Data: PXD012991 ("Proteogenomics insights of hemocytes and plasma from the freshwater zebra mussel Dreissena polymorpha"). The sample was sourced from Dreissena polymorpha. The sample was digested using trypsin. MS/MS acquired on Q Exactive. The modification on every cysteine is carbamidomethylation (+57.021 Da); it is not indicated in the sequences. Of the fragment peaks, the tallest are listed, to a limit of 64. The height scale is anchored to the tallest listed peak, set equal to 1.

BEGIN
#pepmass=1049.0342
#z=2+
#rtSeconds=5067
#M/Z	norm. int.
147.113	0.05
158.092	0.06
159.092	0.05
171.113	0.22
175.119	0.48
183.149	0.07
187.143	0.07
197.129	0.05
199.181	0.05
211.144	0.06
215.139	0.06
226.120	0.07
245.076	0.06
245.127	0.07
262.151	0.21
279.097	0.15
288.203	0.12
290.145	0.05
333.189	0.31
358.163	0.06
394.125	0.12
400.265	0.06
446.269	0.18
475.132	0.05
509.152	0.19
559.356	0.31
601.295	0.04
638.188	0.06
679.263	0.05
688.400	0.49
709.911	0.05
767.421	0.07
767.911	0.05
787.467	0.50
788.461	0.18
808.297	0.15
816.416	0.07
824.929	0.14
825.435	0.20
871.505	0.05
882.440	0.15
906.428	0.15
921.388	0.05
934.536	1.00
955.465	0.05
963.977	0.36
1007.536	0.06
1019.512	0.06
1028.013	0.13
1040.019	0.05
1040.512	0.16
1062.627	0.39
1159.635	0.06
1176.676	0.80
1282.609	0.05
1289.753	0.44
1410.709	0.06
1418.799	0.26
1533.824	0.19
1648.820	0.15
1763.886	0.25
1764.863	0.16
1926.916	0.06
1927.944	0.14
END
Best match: AVYDDDELNKFVELLASR
Confidence: high
Modified residues: none; Precursor mass error: +5.4 ppm; Matched intensity: 82%; Backbone bonds with an ion: 16 of 17; Protein: Exocyst complex component (DPMN_167093, A0A9D4IY01); Taxon: Dreissena polymorpha; Neutral mass: 2096.054 Da
Assigned peaks: y1 175.119, y2 262.151, y3 333.189, y4 446.269, y5 559.356, y6 688.400, y7 787.467, y8 934.536, y9 1062.627, y10 1176.676, y11 1289.753, y12 1418.799, y12²⁺ 709.911, y13 1533.824, y13²⁺ 767.421, y14²⁺ 824.929, y15 1763.886, y15²⁺ 882.440, y16 1926.916, y16²⁺ 963.977, b2 171.113, b6 679.263, b7 808.297, b8 921.388, b15 1764.863, y1-NH3 158.092, y2-NH3 245.127, y10-NH3 1159.635, y14-NH3²⁺ 816.416, y16-NH3²⁺ 955.465, precursor-H2O²⁺ 1040.019, precursor-NH3²⁺ 1040.512, internal DE 245.076, internal YD 279.097, internal DEL 358.163, internal YDD 394.125, internal DDDE 475.132, internal YDDD 509.152, y14²⁺+i 825.435